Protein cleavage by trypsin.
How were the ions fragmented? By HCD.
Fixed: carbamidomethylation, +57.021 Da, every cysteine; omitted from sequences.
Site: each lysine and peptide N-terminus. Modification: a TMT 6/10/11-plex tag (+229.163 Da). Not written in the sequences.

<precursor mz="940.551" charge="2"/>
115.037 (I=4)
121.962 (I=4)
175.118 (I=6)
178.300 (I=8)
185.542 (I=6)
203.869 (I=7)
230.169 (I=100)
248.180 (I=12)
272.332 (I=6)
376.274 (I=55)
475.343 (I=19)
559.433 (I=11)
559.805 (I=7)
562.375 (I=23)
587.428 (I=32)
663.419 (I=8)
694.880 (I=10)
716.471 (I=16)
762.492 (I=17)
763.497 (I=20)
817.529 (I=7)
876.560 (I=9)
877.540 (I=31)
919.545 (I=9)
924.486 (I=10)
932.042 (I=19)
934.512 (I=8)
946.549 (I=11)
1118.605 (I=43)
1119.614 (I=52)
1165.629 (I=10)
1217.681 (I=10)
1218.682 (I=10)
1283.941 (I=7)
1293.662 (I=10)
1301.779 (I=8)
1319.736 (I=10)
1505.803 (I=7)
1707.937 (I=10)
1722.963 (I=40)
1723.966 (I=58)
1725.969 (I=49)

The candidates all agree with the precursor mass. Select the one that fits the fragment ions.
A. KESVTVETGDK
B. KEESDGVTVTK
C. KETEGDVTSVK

KETEGDVTSVK (C).

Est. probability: 99%
Explained peaks:
ion	m/z
intact tag	230.169
y1+	376.274
b6+ iso1	1119.614
b6+	1118.605
b1+	587.428
y3+	562.375
y2+	475.343
precursor-NH3++	932.042
y5+	762.492
b2+	716.471
a1+	559.433
b4+	946.549
y10+	1293.662
b9-NH3++	694.880
b7+ iso1	1218.682
b7+	1217.681
y4+	663.419
b3+	817.529
b6++	559.805